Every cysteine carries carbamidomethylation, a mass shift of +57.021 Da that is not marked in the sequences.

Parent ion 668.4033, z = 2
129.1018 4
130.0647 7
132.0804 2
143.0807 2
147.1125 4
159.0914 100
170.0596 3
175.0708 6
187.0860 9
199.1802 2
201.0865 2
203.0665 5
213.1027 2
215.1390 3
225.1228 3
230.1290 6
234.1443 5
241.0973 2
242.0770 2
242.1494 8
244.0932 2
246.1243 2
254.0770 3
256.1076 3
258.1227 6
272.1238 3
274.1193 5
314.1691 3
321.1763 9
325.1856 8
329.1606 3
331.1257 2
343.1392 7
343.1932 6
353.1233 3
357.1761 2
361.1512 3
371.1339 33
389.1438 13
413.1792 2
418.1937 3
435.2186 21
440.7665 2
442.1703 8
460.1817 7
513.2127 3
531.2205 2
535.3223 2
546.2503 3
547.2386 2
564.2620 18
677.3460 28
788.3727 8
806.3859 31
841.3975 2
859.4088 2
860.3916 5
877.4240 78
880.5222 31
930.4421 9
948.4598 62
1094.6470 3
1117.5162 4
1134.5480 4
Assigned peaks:
147.1125 → y1
880.5222 → y8
440.7665 → y8++
1094.6470 → y10
242.1494 → b2
343.1932 → b3
129.1018 → y1-H2O
225.1228 → b2-NH3
325.1856 → b3-H2O
535.3223 → b5-H2O
Leading candidate: LQTLPPVQLAQK (prob. 90%)
Modifications: none
Calculated monoisotopic mass: 1334.7922 Da
Bond coverage: 4 of 11
Observed mass: 1334.792 Da
Order taken from the database: L1-Q2, P5-Q11
Likely also present: DSWAAELENSSK, charge 2, m/z 668.80; its peaks: b2 203.0665, y2 234.1443, y3 321.1763, b3 389.1438, y4 435.2186, b4 460.1817, b5 531.2205, y5 564.2620, y6 677.3460, y7 806.3859, y8 877.4240, y9 948.4598

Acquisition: The data also served to build spectral libraries for DIA and PRM assays of SARS-CoV-2 proteins. Digest: trypsin. Tandem mass spectra were obtained on Orbitrap Fusion Lumos.